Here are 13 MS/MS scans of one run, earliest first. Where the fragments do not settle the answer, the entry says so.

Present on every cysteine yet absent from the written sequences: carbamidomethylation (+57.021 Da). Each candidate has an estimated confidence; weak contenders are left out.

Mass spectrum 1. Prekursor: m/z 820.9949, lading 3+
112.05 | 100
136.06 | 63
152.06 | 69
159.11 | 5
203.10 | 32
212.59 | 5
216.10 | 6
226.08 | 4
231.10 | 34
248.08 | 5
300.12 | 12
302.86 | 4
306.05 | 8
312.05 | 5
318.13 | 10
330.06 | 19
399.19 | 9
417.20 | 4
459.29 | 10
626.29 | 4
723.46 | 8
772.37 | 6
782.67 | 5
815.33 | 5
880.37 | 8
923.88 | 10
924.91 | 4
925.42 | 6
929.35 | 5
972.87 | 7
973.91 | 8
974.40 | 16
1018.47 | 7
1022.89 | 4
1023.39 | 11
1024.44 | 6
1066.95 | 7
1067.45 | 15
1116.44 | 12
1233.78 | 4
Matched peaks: a2 203.10, b2 231.10, b3-18 300.12, b3 318.13, b4-18 399.19, b4 417.20, y4 459.29, y5 626.29, prec-17(3+) 815.33, y18-98(2+) 973.91, y18-98(2+)+i 974.40, y18(2+) 1022.89, y20-98(2+) 1066.95, y20-98(2+)+i 1067.45
Sequence: TESVTSGPM(+15.99)S(+79.97)PEGS(+79.97)PSKS(+79.97)PSKK
Confidence: very weak
Alternative assignments: TESVTSGPM(+15.99)SPEGS(+79.97)PS(+79.97)KS(+79.97)PSKK [very weak]; TESVTSGPM(+15.99)S(+79.97)PEGSPS(+79.97)KS(+79.97)PSKK [very weak]; TESVTS(+79.97)GPM(+15.99)SPEGS(+79.97)PSKS(+79.97)PSKK [very weak]

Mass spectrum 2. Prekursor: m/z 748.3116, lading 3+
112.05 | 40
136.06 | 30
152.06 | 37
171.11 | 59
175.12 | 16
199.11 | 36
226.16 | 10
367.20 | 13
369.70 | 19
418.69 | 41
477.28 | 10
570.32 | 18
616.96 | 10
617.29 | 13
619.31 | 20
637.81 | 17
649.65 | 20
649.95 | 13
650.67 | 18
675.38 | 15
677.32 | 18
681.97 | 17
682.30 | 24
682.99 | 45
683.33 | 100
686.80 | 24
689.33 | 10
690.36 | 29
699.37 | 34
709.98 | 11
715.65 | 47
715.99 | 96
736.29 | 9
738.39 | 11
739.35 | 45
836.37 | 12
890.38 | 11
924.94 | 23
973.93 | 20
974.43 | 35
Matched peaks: a2 171.11, y1 175.12, b2 199.11, b4 367.20, y7-98(2+) 369.70, y7(2+) 418.69, b7-98 675.38, y13-98(2+) 686.80, prec-98(3+) 715.65, prec-98(3+)+i 715.99, y7-98 738.39, y7 836.37, y18-98(2+) 973.93, y18-98(2+)+i 974.43
Sequence: TPPAPKT(+79.97)PPS(+79.97)SGEPPKS(+79.97)GDR
Confidence: weak
Alternative assignments: TPPAPKT(+79.97)PPSS(+79.97)GEPPKS(+79.97)GDR [weak]

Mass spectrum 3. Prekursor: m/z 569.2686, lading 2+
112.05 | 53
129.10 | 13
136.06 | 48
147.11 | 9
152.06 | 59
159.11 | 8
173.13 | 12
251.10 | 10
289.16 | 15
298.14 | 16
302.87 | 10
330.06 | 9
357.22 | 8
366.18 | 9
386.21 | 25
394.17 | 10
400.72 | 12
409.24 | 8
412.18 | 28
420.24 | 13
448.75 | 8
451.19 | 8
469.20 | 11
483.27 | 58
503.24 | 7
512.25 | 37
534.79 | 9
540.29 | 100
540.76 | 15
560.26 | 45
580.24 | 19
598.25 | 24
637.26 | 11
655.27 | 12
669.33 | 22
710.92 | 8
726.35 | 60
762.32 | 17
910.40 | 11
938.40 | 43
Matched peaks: y3 289.16, LS(-18.01)D internal 298.14, y4 386.21, b5-18 394.17, b5 412.18, b6-18 451.19, b6 469.20, y5 483.27, y11-18(2+) 503.24, y11(2+) 512.25, y6 540.29, y12(2+) 540.76, prec-18(2+) 560.26, b7-18 580.24, b7 598.25, b8-18 637.26, b8 655.27, y7 669.33, y8 726.35, y10 910.40
Sequence: GGLS(-18.01)DGEGPPGGR
Confidence: moderate
Alternative assignments: GGLSD(-18.01)GEGPPGGR [very weak]

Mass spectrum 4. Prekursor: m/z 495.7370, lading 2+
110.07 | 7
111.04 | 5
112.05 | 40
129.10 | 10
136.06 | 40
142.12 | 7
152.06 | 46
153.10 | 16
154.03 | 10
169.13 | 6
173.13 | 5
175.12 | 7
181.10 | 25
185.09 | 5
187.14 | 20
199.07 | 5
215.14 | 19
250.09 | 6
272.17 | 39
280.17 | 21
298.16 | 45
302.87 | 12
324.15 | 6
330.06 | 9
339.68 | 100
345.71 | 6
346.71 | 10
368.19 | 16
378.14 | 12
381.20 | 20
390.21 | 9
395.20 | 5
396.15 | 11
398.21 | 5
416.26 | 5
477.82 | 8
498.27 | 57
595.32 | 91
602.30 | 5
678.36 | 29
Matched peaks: y1 175.12, a2 187.14, b2 215.14, y2 272.17, y5(2+) 298.16, PPE internal 324.15, y6-98(2+) 339.68, b3-18 378.14, y7-98(2+) 390.21, b3 396.15, y4 498.27, y5 595.32, y6-98 678.36
Sequence: LTT(+79.97)PPEPR
Confidence: very strong

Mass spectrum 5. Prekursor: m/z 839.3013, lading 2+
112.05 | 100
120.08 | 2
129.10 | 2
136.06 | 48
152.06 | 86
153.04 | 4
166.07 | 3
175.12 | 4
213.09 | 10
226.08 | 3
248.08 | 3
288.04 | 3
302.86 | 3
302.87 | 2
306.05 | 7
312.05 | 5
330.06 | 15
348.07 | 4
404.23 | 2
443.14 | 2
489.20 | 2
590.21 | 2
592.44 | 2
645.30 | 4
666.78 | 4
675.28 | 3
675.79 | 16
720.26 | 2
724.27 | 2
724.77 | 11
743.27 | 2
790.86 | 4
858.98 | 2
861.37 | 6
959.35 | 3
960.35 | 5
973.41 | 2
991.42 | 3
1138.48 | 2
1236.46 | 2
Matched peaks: Imm-F 120.08, y1 175.12, y3 404.23, b4 443.14, b5 590.21, y6-98 645.30, y12-98(2+) 675.28, y12(2+) 724.27, y6 743.27, y8-98 861.37, y8 959.35
Sequence: DDPDFESEGS(+79.97)DTQR
Confidence: strong

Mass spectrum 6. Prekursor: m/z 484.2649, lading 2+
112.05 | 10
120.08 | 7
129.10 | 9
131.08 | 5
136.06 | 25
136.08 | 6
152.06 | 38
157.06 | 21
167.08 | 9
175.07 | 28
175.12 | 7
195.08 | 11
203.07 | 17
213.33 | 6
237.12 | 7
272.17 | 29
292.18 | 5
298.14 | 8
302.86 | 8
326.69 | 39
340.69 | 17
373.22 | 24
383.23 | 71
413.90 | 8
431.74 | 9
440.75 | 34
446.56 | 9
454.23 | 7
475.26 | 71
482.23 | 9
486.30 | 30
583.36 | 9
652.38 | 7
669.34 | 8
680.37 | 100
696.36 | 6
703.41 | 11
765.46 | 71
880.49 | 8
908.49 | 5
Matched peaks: S(-18.01)P internal 167.08, a2 175.07, y1 175.12, b2 203.07, y2 272.17, y5(2+) 292.18, b3-18 298.14, y6(2+) 326.69, y3 373.22, y7(2+) 383.23, y8-18(2+) 431.74, y8(2+) 440.75, a5 454.23, prec-18(2+) 475.26, b5 482.23, y4 486.30, y5 583.36, y6 652.38, b7 696.36, y7 765.46, y8 880.49
Sequence: SDIS(-18.01)PLTPR
Confidence: strong

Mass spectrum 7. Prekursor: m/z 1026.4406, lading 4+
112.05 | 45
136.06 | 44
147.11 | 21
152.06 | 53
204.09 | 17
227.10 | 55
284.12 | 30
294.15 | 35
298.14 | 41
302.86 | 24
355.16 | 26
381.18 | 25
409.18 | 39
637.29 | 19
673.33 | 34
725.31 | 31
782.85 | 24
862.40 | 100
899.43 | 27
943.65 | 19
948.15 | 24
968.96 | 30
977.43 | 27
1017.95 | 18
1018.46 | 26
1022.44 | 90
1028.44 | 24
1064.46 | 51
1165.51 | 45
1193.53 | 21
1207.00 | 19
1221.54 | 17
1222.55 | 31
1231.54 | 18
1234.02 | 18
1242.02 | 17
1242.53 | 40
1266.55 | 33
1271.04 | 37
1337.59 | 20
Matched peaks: y1 147.11, b2 227.10, GPE internal 284.12, y2 294.15, b3 298.14, AGPE internal 355.16, APPN(+0.98) internal 381.18, y3 409.18, y5 637.29, y13-17(2+) 725.31, y7 862.40, y8 977.43, y9 1064.46, y10 1165.51, b25-98(2+) 1221.54, b24(2+) 1242.02, b24(2+)+i 1242.53, y11 1266.55, y12 1337.59
Sequence: EPAPPN(+0.98)GS(+79.97)AAEPPTEAASREENQAGPEATTSDPQDLDM(+15.99)K
Confidence: moderate
Alternative assignments: EPAPPNGS(+79.97)AAEPPTEAASREEN(+0.98)QAGPEATTSDPQDLDM(+15.99)K [very weak]

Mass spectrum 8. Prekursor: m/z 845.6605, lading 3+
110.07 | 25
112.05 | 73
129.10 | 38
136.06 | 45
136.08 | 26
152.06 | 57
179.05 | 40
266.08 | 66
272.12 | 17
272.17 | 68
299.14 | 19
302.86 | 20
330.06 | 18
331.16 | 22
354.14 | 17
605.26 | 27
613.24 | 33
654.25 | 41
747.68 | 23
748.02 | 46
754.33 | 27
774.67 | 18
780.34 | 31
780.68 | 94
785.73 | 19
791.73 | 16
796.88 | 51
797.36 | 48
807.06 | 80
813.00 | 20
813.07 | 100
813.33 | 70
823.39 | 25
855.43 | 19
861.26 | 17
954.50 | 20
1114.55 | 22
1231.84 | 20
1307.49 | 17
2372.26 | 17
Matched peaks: Imm-H 110.07, Imm-Y 136.08, y2 272.17, b3 354.14, prec-98(3+) 813.00, b8 823.39, y7-98 861.26, b10 1114.55
Sequence: TDHGAEIVYKS(+79.97)PVVS(+79.97)GDT(+79.97)S(+79.97)PR
Confidence: moderate

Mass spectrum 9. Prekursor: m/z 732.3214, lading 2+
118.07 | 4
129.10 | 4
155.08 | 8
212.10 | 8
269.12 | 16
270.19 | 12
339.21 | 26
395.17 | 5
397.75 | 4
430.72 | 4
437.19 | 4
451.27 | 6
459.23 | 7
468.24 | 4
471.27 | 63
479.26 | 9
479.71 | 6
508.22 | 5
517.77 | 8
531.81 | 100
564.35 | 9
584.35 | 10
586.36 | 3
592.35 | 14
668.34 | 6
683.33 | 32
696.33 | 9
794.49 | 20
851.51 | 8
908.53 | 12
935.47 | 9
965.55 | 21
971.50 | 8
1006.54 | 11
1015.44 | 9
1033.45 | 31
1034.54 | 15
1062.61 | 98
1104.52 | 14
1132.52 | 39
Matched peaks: y1-18 129.10, b2 155.08, b3 212.10, b4 269.12, b6-98 395.17, y6 586.36, prec-98(2+) 683.33, y10 971.50
Sequence: PGGGGS(+79.97)PGACPALGTK
Confidence: strong

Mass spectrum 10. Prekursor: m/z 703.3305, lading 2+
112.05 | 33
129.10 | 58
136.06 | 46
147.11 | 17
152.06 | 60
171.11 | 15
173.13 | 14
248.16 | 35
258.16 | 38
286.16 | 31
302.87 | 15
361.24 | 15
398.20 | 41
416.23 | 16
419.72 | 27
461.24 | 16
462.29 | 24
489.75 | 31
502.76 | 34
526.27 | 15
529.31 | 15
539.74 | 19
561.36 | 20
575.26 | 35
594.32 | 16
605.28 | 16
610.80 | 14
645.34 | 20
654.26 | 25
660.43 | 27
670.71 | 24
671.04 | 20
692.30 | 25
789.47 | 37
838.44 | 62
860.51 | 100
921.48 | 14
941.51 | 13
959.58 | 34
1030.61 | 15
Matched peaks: a2 258.16, b2 286.16, y4 416.23, y8(2+) 419.72, y9-98(2+) 461.24, y5 529.31, y8 838.44, y9-98 921.48
Sequence: WVTT(+79.97)PPDIPGSR
Confidence: strong

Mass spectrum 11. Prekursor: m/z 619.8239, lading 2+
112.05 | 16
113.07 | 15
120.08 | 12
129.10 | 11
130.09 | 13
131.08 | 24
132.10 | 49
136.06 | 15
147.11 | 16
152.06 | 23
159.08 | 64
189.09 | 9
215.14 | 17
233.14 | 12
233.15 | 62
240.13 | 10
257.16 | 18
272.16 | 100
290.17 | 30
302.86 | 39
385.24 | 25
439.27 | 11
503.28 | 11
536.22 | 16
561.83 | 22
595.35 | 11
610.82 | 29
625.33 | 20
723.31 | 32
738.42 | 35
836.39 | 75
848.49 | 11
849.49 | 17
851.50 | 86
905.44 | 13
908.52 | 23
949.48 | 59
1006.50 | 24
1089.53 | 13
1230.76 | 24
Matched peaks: GT-28 internal 131.08, y1 132.10, GT internal 159.08, y2-18 215.14, y2 233.15, b2-17 240.13, b2 257.16, y3-18 272.16, y3 290.17, y4-18 385.24, b4-98 439.27, prec-18(2+) 610.82, b6-98 625.33, b6 723.31, b7-98 738.42, b7 836.39, b8-98 851.50, b9-98 908.52, b8 949.48, b9 1006.50, b10-18 1089.53
Sequence: KQS(+79.97)LGELIGTL
Confidence: very strong

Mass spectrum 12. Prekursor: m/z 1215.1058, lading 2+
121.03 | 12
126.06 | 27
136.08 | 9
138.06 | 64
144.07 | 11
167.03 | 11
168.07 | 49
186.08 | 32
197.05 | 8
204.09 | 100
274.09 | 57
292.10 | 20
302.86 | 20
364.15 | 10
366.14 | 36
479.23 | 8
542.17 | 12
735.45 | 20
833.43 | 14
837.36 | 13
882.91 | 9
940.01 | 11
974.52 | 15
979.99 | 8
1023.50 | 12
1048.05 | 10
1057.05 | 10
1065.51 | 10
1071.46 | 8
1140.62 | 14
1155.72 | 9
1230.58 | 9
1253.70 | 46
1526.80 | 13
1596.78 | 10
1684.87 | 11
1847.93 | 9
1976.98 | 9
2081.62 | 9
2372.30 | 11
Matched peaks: Imm-Y 136.08, AYE internal 364.15, b7-98 735.45, b7 833.43, b18-98(2+) 940.01, b18-18(2+) 979.99, b19-18(2+) 1023.50, b20-98(2+) 1057.05, y19(2+) 1065.51, b10 1140.62, b11-98 1155.72, b11 1253.70, b14 1526.80, y15 1596.78, b16 1684.87, b17 1847.93, b18 1976.98
Sequence: VLSPLRS(+79.97)PPLIGSESAYESFLS
Confidence: moderate
Alternative assignments: VLS(+79.97)PLRSPPLIGSESAYESFLS [very weak]

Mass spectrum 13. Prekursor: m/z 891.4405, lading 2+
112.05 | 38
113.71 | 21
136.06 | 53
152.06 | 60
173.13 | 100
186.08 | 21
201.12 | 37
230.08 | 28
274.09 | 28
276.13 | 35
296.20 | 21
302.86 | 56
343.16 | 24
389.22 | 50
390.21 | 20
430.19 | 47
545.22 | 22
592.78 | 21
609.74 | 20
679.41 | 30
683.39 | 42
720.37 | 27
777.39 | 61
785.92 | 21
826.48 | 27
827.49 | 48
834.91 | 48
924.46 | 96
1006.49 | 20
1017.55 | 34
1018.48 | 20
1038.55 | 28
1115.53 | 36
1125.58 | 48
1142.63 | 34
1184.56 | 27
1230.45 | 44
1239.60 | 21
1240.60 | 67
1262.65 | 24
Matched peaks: a2 173.13, b2 201.12, IND internal 343.16, b4 430.19, y7-98 679.41, y6 720.37, y7 777.39, y8-98 826.48, y8 924.46, y11 1239.60
Sequence: SINDLDSIFGPVLS(+79.97)PK
Confidence: strong

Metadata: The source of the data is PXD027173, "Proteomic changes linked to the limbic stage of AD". The biological source of the sample is Homo sapiens. Sample conditions: material: brain tissue, entorhinal cortex; clinical group: Alzheimer's disease (Braak stage III-IV); extract: Fe(III)-IMAC phosphopeptide enrichment. The digest was prepared with trypsin. Spectra were recorded on Q Exactive HF using HCD fragmentation.